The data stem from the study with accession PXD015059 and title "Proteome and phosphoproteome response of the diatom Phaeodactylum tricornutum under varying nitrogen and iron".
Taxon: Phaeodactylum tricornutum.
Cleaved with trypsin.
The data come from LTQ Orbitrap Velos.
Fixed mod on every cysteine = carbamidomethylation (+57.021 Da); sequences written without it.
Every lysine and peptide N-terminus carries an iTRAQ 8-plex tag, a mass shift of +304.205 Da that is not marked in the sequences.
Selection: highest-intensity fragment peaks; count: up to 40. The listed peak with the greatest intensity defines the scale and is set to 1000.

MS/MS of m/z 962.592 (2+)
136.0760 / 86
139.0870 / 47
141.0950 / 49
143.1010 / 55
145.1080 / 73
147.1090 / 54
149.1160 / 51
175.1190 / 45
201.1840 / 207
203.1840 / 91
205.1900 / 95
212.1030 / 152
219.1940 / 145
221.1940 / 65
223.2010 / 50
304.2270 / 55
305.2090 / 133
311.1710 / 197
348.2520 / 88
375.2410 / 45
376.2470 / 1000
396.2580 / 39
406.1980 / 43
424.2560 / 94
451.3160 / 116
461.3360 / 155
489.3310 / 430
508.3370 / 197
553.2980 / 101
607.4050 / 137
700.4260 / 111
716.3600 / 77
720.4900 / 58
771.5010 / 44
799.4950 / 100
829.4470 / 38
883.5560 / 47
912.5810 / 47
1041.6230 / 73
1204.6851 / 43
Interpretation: ALPNVLEYIVGK
Estimated confidence: high, 99%
Other candidates: none
Formula: C76[13C]14H150N20[15N]2O23
Calculated mass: 1923.1655 Da
Backbone bonds with an ion: 10 of 11
Protein match: Nucleoside phosphorylase domain-containing protein (PTTT1_LOCUS14520, A0A8J9X545)
Taxon: Phaeodactylum tricornutum
Labelled peaks: 376.2470: b1, 489.3310: b2, 311.1710: PNV internal, 508.3370: y2, 461.3360: a2, 212.1030: PN internal, 607.4050: y3, 305.2090: whole tag, 451.3160: y1, 700.4260: b4, 553.2980: PNVLE internal, 799.4950: b5, 424.2560: LPNV internal, 348.2520: a1, 136.0760: immonium Y, 716.3600: PNVLEY internal, 1041.6230: b7, 720.4900: y4, 883.5560: y5, 912.5810: b6, 771.5010: a5, 406.1980: LEY internal, 1204.6851: b8